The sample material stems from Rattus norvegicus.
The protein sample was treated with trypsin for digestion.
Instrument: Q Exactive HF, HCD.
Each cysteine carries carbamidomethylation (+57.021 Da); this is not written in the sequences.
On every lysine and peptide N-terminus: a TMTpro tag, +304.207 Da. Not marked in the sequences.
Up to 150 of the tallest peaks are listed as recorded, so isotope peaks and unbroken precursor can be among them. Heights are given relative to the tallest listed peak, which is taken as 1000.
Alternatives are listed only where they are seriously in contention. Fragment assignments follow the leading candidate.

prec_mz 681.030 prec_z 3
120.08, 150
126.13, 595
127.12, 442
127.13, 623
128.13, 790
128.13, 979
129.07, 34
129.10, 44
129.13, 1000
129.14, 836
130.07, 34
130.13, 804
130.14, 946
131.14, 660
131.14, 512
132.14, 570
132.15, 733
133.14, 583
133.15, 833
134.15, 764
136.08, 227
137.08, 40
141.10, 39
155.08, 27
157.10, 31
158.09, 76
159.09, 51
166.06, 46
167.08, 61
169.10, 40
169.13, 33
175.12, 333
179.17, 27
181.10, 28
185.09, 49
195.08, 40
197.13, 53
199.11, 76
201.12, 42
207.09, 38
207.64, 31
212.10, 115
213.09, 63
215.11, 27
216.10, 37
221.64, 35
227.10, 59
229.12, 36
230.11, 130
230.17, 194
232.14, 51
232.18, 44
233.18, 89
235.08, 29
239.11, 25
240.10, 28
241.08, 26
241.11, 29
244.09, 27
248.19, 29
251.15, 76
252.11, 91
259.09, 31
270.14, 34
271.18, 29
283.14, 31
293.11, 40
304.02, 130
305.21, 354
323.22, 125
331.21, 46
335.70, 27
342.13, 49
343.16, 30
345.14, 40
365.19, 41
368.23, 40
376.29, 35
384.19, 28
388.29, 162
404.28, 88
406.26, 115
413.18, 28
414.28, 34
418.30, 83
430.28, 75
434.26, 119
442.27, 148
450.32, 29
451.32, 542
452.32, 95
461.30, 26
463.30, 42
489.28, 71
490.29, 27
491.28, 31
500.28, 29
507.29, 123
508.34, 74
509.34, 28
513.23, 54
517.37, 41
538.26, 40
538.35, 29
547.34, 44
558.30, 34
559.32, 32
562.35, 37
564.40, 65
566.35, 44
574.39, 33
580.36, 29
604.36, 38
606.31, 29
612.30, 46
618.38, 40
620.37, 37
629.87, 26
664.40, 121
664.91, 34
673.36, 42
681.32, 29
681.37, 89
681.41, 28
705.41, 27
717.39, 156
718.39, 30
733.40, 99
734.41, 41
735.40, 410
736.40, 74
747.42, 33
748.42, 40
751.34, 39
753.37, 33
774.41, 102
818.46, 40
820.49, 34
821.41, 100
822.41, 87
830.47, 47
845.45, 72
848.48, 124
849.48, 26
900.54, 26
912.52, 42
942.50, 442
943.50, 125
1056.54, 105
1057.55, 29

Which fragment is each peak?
{"175.12": "y1 +R", "232.14": "y2 +G", "331.21": "y3 +V", "430.28": "y4 +V", "559.32": "y5 +E", "673.36": "y6 +N", "774.41": "y7 +T", "845.45": "y8 +A", "942.50": "y9 +P", "1056.54": "y10 +N", "507.29": "b1 +W(ox)", "620.37": "b2 +I", "735.40": "b3 +D", "848.48": "b4 +I", "158.09": "y1-NH3", "215.11": "y2-NH3", "717.39": "b3-H2O", "830.47": "b4-H2O", "820.49": "a4", "270.14": "internal PAT", "283.14": "internal NPA", "343.16": "internal NEV", "345.14": "internal TNE", "365.19": "internal IHN", "384.19": "internal NPAT", "513.23": "internal PATNE", "612.30": "internal PATNEV", "159.09": "imm(W)", "305.21": "tag ion", "126.13": "tag reporter", "127.12": "tag reporter", "127.13": "tag reporter", "128.13": "tag reporter", "128.13": "tag reporter", "129.13": "tag reporter", "129.14": "tag reporter", "130.13": "tag reporter", "130.14": "tag reporter", "131.14": "tag reporter", "131.14": "tag reporter", "132.14": "tag reporter", "132.15": "tag reporter", "133.14": "tag reporter", "133.15": "tag reporter", "134.15": "tag reporter", "718.39": "b3-H2O iso1", "736.40": "b3 iso1", "849.48": "b4 iso1", "943.50": "y9 iso1", "1057.55": "y10 iso1"}

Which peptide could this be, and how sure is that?
W(ox)IDIHNPATNEVVGR
Conf.: probable

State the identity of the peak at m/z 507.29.
m/z: 507.29 | Ion: b1 | Description: the first residue (W), charge 1+